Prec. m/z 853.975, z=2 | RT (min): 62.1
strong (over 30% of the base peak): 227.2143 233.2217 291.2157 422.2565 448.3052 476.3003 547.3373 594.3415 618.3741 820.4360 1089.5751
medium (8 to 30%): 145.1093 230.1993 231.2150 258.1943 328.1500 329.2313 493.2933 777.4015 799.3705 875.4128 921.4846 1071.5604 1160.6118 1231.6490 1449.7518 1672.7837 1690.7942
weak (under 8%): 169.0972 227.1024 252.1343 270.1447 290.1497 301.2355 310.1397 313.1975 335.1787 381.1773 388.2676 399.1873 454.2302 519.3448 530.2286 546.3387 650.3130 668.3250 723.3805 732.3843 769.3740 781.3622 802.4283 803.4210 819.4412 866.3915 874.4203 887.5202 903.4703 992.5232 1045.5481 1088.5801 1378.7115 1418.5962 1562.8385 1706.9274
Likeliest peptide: [iTRAQ4plex]-IAFAAPATPETAMK[iTRAQ4plex] (99%)
Chemical formula: C72[13C]6H127N17[15N]2O21S; Calculated monoisotopic mass: 1705.9317 Da; Backbone bonds with an ion: 13 of 13; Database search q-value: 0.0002; Order taken from the database: none
Matched peaks: tag ion at 145.1093, int AP at 169.0972, int PE at 227.1024, a1+ at 230.1993, int PAT-H2O at 252.1343, b1+ at 258.1943, int PAT at 270.1447, int AFA at 290.1497, y1+ at 291.2157, a2+ at 301.2355, int TPE-H2O at 310.1397, int TPE at 328.1500, b2+ at 329.2313, int ATPE at 399.1873, y2+ at 422.2565, a3+ at 448.3052, b3+ at 476.3003, y3+ at 493.2933, a4+ at 519.3448, int PETAM at 530.2286, b4+ at 547.3373, y4+ at 594.3415, b5+ at 618.3741, y5+ at 723.3805, y6-H2O+ at 802.4283, y6+ at 820.4360, b8+ at 887.5202, y7-H2O+ at 903.4703, y7+ at 921.4846, y8+ at 992.5232, y9-H2O+ at 1071.5604, y9+ at 1089.5751, y10+ at 1160.6118, y11+ at 1231.6490, y12+ at 1378.7115, y13+ at 1449.7518

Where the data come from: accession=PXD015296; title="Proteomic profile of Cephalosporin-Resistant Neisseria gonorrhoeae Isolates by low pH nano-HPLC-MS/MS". Sample: Neisseria gonorrhoeae. Recorded for this sample: material: cells; medium: GC agar; time: 20 h growth; extract: whole-cell lysate, tryptic peptides; itraq channels: reference strain ATCC 49226 (114) and three cephalosporin-resistant clinical isolates (115, 116, 117). Digestion was done with trypsin. The instrument was Q Exactive.